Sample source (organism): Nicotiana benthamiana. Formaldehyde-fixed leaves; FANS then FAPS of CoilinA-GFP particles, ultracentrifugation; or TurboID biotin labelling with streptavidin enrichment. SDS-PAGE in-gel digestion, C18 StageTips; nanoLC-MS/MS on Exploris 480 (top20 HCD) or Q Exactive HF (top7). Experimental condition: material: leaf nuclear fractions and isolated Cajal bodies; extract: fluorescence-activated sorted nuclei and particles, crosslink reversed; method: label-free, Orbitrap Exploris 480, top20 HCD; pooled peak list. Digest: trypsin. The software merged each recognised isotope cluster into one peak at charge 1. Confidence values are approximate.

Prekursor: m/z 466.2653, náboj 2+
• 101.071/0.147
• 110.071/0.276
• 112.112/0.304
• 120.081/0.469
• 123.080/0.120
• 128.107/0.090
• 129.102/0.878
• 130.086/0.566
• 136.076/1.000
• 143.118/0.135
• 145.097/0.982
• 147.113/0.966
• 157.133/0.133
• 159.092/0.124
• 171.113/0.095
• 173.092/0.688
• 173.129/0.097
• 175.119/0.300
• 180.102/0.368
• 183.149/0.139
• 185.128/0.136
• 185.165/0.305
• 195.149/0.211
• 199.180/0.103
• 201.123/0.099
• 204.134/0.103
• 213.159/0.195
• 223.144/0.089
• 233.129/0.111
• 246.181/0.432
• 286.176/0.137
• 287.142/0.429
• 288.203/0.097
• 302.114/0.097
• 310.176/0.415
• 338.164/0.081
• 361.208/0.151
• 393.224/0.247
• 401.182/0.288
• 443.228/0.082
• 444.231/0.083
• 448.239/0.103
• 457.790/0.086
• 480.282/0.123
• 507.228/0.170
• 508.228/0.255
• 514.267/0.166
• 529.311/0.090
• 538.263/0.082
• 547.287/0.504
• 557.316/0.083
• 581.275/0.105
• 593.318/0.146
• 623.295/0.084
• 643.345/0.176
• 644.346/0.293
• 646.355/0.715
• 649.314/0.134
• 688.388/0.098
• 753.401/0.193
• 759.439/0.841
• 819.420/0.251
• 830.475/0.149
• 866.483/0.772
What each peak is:
147.113 → y1+ +K
246.181 → y2+ +V
361.208 → y3+ +D
547.287 → y4+ +W
646.355 → y5+ +V
759.439 → y6+ +I
830.475 → y7+ +A
173.092 → b2+ +TA
286.176 → b3+ +I
129.102 → y1-H2O+
130.086 → y1-NH3+
145.097 → a2+
401.182 → internal VWD
514.267 → internal IVWD
159.092 → immonium W
Top candidate: TAIVWDVK [0.99]
Modified residues: none
Calculated monoisotopic mass: 930.5175 Da
Error: -1.5 ppm
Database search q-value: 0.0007
Observed mass: 930.516 Da
Residues the ladder does not order: none